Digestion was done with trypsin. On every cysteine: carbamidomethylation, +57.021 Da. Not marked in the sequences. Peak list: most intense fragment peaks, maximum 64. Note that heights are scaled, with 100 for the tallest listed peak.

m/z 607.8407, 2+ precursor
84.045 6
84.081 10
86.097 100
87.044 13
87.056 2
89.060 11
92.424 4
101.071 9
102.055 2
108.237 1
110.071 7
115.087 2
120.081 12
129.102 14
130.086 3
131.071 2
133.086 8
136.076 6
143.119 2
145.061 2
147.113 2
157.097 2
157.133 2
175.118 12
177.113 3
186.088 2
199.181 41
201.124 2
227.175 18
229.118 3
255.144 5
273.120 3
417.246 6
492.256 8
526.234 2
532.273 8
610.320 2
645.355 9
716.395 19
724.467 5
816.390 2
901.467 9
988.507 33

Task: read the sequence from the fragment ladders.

The 2+ precursor at m/z 607.8407 corresponds to a neutral mass of 1213.667 Da.

Reading from the C-terminal end, the y series starts at water plus a proton (19.018):
y1 175.118: +156.100 = R
y3 417.246: +242.128 = perhaps E + L/I, or K + N (order unknown)
y4 532.273: +115.027 = D
y5 645.355: +113.082 = L/I
y6 716.395: +71.040 = A
y8 901.467: +185.072 = perhaps A + N, or G + Q (order unknown)
y9 988.507: +87.040 = S
Delta mass, final y ion to intact peptide (MH+): 226.17 = a mass that would fit L/I + L/I

These singly charged ions give only part of the sequence: <gap 226.17>S<gap 185.072>ALD<gap 242.128>R. Leu and Ile weigh the same, so both are written L.

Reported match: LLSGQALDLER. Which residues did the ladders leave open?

226.17: LL, 226.168 by calculation
185.072: GQ, 185.080 by calculation
242.128: LE, 242.127 by calculation
Peptide mass: 1213.667 Da (calculated).

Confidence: 0.99
Labelled peaks: 86.097 L/I immonium, 199.181 a2, 988.507 y9, 716.395 y6, 227.175 b2, 175.118 y1, 901.467 y8, 101.071 Q immonium, 645.355 y5, 532.273 y4, 417.246 y3, 84.045 E-H2O immonium, 273.120 int. SGQ, 229.118 int. LD, 145.061 int. SG, 102.055 E immonium, 186.088 int. GQ, 201.124 int. LS